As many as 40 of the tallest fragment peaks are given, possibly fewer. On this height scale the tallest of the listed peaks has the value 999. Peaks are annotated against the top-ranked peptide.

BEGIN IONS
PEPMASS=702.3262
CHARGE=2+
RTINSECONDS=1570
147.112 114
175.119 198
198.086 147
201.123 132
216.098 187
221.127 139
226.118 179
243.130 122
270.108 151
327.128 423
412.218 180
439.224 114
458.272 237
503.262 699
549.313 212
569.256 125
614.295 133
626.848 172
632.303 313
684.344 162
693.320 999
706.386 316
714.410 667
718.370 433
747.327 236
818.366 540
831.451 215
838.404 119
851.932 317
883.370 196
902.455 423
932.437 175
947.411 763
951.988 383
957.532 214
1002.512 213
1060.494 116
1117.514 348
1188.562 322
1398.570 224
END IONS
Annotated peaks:
693.32  precursor-H2O++
947.41  y8
503.26  y4
818.37  y7
327.13  b4-NH3
1117.51  y10
1188.56  y11
632.30  y5
747.33  y6
883.37  b9-H2O
216.10  b2
226.12  int PQ
270.11  b3-NH3
198.09  b2-H2O
614.30  y5-H2O
569.26  b6-NH3
1060.49  y9
439.22  b5-H2O
147.11  y1
First choice: QSAGLEADEPQMK
Est. probability: 0.99
Modifications: none
Formula: C57H94N16O23S
Calculated monoisotopic mass: 1402.6398 Da
Precursor mass error: -1.4 ppm
Intensity explained: 54%

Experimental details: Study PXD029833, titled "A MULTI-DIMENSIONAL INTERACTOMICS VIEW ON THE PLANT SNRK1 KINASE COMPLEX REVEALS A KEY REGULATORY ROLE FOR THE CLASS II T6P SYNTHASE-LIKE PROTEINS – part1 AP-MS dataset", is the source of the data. The biological source of the sample is Arabidopsis thaliana. The digesting enzyme was trypsin.